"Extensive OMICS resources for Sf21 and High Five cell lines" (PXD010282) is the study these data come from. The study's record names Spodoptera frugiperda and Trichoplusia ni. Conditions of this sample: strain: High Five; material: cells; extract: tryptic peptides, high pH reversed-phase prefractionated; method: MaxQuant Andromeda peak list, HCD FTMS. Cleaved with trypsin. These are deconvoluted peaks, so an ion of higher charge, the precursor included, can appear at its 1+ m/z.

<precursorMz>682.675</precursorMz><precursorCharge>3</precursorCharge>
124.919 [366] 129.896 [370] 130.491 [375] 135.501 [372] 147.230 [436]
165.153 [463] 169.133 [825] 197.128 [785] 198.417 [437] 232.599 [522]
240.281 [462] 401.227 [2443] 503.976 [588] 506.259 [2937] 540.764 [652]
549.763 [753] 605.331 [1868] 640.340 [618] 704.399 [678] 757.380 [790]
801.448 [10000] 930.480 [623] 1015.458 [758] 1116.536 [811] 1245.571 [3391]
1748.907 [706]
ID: RKLDEDSNGTEPVVSNASK
Reliability: highly likely, 90%
Modified residues: none
Molecular formula: C83H140N26O34
Monoisotopic mass: 2045.0025 Da
Explained intensity: 78%
Backbone bonds with an ion: 6 of 18
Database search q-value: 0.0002
Source protein: WD repeat and HMG-box DNA-binding protein 1 (LOC113502160, A0A7E5WFA3)
Location: 919-937
Protein's organism: Trichoplusia ni
Observed mass: 2045.003 Da
Fragment assignments: y5 506.259, y6 605.331, y7 704.399, y8 801.448, y8^2+ 401.227, y9 930.480, b6 757.380, b10 1116.536, b11 1245.571, b10-H2O^2+ 549.763, PV-CO internal 169.133, PV internal 197.128